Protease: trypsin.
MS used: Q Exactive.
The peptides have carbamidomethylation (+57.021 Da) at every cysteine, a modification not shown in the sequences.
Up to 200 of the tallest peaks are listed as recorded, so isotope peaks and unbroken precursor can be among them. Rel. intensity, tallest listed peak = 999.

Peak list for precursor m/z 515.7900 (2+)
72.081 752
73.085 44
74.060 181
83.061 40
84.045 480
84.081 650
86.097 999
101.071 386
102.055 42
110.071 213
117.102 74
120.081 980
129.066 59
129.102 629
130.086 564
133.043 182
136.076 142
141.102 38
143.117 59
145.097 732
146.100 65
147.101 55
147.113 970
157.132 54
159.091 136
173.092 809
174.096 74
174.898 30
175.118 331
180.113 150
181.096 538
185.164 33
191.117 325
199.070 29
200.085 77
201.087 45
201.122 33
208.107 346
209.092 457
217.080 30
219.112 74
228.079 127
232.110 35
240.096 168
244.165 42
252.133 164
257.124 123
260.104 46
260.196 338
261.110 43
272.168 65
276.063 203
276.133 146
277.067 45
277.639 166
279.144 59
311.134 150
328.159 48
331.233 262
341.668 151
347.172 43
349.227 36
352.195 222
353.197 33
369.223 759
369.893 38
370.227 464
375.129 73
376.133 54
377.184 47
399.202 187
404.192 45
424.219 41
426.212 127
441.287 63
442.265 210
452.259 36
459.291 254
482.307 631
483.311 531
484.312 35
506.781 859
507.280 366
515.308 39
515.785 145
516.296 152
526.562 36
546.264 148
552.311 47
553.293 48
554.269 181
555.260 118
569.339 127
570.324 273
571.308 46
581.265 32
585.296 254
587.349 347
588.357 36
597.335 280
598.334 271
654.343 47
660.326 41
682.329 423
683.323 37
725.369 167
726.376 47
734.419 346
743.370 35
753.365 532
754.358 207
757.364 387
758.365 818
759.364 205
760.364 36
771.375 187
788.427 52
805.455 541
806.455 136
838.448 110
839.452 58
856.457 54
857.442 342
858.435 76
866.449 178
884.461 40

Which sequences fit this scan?
QPAFQQALK
Reliability: 99%

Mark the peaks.
  147.11 y1 +K
  260.20 y2 +L
  331.23 y3 +A
  459.29 y4 +Q
  587.35 y5 +Q
  734.42 y6 +F
  805.46 y7 +A
  771.38 b7
  884.46 b8 +L
  129.10 y1-H2O
  130.09 y1-NH3
  442.27 y4-NH3
  570.32 y5-NH3
  788.43 y7-NH3
  208.11 b2-H2O
  209.09 b2-NH3
  279.14 b3-H2O
  426.21 b4-H2O
  554.27 b5-H2O
  555.26 b5-NH3
  682.33 b6-H2O
  753.37 b7-H2O
  866.45 b8-H2O
  101.07 a1
  506.78 p-H2O^2
  515.79 p^2
  191.12 int. AF-CO
  219.11 int. AF
  257.12 int. QQ
  276.13 int. FQ
  328.16 int. QQA
  347.17 int. AFQ
  404.19 int. FQQ
  84.05 immonium Q-NH3
  84.08 immonium K-NH3
  86.10 immonium L/I
  120.08 immonium F
  507.28 p-H2O^2 13C
  588.36 y5 13C
  806.46 y7 13C
Probably mixed in: TAVCDIPPR (2+, m/z 514.76): b2 173.09, y1 175.12, y2 272.17, y3 369.22, y4 482.31, y5 597.34, y6 757.36